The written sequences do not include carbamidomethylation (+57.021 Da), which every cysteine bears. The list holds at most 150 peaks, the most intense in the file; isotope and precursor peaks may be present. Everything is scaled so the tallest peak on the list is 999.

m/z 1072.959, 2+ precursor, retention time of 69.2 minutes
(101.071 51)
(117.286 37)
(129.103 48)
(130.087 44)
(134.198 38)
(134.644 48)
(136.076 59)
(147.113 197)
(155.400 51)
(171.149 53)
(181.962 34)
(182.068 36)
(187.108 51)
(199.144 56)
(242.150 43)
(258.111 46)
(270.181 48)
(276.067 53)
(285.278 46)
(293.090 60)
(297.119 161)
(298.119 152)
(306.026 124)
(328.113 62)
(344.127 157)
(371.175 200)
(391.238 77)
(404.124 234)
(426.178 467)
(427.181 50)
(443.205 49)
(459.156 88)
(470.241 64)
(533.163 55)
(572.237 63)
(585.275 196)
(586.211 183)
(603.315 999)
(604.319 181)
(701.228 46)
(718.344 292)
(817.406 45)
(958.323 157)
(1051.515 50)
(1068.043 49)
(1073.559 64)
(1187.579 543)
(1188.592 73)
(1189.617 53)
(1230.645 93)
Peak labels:
mz,ion
147.113,y1 +K
391.238,y3 +MI
603.315,y5 +PD
718.344,y6 +D
817.406,y7 +V
1187.579,y10 +PCL
426.178,b3 +[Gln->pyro-Glu]-QWQ
586.211,b4 +C
701.228,b5 +D
958.323,b7 +QE
129.103,y1-H2O
130.087,y1-NH3
276.067,internal CD
328.113,internal DPD
344.127,internal PDM
371.175,internal PCL
404.124,internal QCD
427.181,internal VDPD
459.156,internal DPDM
470.241,internal PCLV
533.163,internal CDQE
101.071,imm Q
604.319,y5 13C
1188.592,y10 13C
Proposed sequence: [Gln->pyro-Glu]-QWQCDQEPCLVDPDMIK
Estimated confidence: 0.99
Intensity explained: 71% | Bonds covered: 9 of 16 | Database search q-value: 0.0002 | Protein match: Tubulointerstitial nephritis antigen-like (TINAGL1, Q9GZM7) | Measured neutral mass: 2143.903 Da

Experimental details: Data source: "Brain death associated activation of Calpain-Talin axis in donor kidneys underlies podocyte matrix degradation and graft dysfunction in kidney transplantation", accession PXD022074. The sample analysed here came from Homo sapiens. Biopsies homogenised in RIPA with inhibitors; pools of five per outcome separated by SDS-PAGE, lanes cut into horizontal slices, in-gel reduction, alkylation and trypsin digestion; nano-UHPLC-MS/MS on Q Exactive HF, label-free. Experimental condition: run type: fraction series; material: kidney cortex biopsy, pooled; fraction: gel slice 13. Digest: trypsin. Recorded on Q Exactive HF.